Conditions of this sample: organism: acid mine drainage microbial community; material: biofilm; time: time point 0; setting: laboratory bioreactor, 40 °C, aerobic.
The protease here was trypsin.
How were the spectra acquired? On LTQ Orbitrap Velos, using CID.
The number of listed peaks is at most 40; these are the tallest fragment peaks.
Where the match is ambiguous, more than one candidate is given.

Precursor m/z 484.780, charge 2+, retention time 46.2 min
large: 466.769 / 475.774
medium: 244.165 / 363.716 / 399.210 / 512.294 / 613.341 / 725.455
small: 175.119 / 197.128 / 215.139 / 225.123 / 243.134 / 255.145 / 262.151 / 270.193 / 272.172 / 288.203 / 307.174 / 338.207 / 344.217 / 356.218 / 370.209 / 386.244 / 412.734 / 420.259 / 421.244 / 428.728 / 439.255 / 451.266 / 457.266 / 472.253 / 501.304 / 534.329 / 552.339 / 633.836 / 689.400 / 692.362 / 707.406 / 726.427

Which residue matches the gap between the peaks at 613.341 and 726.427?
Measured gap 113.086 versus residue mass 113.084: a match to leucine or isoleucine (L/I).

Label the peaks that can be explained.
175.119 [y1] | 262.151 [y2] | 399.210 [y3] | 512.294 [y4] | 613.341 [y5] | 307.174 [y5^2] | 726.427 [y6] | 363.716 [y6^2] | 420.259 [y7^2] | 243.134 [b2] | 356.218 [b3] | 457.266 [b4] | 707.406 [b6] | 225.123 [b2-18] | 338.207 [b3-18] | 439.255 [b4-18] | 552.339 [b5-18] | 689.400 [b6-18] | 215.139 [a2] | 475.774 [prec-18^2]

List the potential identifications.
#1 EILTIHSR: firm

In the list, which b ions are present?
b2, b3, b4 and b6.

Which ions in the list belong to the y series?
y1, y2, y3, y4, y5, y6 and y7.

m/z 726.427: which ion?
m/z 726.427 corresponds to y6, i.e. the last 6 residues (LTIHSR), charge 1+.

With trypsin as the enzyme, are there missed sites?
No, none.